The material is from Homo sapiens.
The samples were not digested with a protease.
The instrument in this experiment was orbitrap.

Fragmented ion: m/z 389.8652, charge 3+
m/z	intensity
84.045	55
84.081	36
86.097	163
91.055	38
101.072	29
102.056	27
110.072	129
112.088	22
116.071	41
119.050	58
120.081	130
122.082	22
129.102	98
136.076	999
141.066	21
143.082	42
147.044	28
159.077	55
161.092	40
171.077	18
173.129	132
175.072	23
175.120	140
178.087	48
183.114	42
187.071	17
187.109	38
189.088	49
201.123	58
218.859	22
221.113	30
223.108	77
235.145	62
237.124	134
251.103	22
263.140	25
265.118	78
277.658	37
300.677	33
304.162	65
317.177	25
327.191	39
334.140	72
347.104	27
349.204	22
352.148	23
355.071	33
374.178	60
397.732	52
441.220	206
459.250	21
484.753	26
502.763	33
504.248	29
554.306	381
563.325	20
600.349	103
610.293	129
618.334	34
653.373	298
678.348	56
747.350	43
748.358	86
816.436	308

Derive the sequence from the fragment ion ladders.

A precursor at m/z 389.8652 with charge 3+ means a neutral mass of 1166.574 Da.

y series, C-terminal residue first, counted from water plus a proton (19.018):
y1 175.120: +156.102 = R
y2 304.162: +129.042 = E
y3 441.220: +137.058 = H
y4 554.306: +113.086 = L/I
y5 653.373: +99.067 = V
y6 816.436: +163.063 = Y
Taking the last y ion from MH+ leaves 351.15 = a gap (residues unknown)

b series, N-terminal end first, starting from the mass of a proton (1.007):
b2 251.103: +250.096 = a gap that could be C + F, or S + Y
b3 352.148: +101.045 = T

The steps fix [250.096]TYVLHER, where a mass stands for residues that they leave open. L stands for leucine or isoleucine, which have the same mass.

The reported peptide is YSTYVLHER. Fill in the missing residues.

YS weighs 250.095, for the gap of 250.096.
Peptide mass: 1166.572 Da (calculated).

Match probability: 99%
Explained peaks: {"y1": 175.120, "y2": 304.162, "y3": 441.220, "y3 2+": 221.113, "y4": 554.306, "y4 2+": 277.658, "y5": 653.373, "y5 2+": 327.191, "y6": 816.436, "y7 2+": 459.250, "y8 2+": 502.763, "b2": 251.103, "b3": 352.148, "b3-H2O": 334.140, "a2": 223.108, "int(ST-CO)": 161.092, "int(ST-H2O)": 171.077, "int(ST)": 189.088, "int(YV-CO)": 235.145, "int(TY-CO)": 237.124, "int(YV)": 263.140, "int(TY)": 265.118, "immonium E-H2O": 84.045, "immonium L/I": 86.097, "immonium E": 102.056, "immonium H": 110.072, "immonium R-NH3": 112.088, "immonium Y": 136.076}